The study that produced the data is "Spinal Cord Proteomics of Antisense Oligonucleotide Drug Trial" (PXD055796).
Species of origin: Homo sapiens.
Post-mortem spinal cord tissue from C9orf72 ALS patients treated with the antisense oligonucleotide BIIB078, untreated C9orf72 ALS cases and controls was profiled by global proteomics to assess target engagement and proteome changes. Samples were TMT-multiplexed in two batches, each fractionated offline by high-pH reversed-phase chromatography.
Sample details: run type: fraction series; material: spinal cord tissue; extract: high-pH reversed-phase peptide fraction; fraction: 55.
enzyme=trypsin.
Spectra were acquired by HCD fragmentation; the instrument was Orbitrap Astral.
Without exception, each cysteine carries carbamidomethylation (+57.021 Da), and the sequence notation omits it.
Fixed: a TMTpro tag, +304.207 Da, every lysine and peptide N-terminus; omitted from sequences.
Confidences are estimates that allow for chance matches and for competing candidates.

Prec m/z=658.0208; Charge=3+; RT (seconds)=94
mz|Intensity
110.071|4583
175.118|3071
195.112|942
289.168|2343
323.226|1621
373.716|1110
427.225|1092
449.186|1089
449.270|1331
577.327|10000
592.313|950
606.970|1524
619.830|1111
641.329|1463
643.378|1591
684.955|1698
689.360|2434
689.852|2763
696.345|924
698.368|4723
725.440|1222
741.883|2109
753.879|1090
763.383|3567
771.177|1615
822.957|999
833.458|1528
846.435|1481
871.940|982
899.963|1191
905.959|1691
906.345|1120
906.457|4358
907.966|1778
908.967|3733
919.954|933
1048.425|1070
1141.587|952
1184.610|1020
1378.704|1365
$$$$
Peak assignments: y1 = 175.12; y6++ = 373.72; y7 = 833.46; y13++ = 698.37; b2 = 449.27; b3 = 577.33; y11-NH3 = 1184.61; y11-H2O++ = 592.31; y12-NH3++ = 641.33; y13-NH3 = 1378.70; y13-H2O++ = 689.36; y13-NH3++ = 689.85; y14-NH3++ = 753.88; int(PP) = 195.11
Peptide call: GSQPPPAAESQSSLRR (fairly confident, 90%)
Modified residues: only the fixed ones; Bonds covered: 5 of 15; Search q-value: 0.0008; Observed mass: 1971.041 Da